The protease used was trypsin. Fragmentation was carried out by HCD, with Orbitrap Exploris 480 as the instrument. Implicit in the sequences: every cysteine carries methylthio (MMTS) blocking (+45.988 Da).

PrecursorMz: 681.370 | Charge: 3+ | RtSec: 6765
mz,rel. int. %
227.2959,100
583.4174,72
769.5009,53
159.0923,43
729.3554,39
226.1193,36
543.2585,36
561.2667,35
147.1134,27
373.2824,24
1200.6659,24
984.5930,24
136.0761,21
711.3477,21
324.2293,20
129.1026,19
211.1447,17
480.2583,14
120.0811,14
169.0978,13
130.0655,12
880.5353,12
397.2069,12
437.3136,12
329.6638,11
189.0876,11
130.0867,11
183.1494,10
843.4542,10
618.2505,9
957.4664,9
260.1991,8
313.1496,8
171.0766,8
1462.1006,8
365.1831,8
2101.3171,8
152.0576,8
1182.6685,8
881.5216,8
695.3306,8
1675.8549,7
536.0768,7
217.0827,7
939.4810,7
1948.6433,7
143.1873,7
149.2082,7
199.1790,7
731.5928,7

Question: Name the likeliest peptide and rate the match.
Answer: PQSFTPAIDTSQWPILLK
Confidence in the match: 99%

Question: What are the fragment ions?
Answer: 120.0811 = immonium F, 129.1026 = y1-18, 130.0867 = y1-17, 147.1134 = y1, 159.0923 = immonium W, 169.0978 = int PA, 171.0766 = int TS-18, 183.1494 = int PI-28, 189.0876 = int TS, 211.1447 = int PI, 217.0827 = int DT, 226.1193 = b2, 260.1991 = y2, 313.1496 = b3, 324.2293 = int PIL, 373.2824 = y3, 397.2069 = int PAID, 437.3136 = int PILL, 543.2585 = b5-18, 561.2667 = b5, 583.4174 = y5, 711.3477 = b7-18, 729.3554 = b7, 769.5009 = y6, 880.5353 = y7-17, 957.4664 = b9, 984.5930 = y8, 1182.6685 = y10-18, 1200.6659 = y10

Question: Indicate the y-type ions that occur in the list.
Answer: y1, y2, y3, y5, y6, y8 and y10.

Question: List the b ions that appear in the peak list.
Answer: b2, b3, b5, b7 and b9.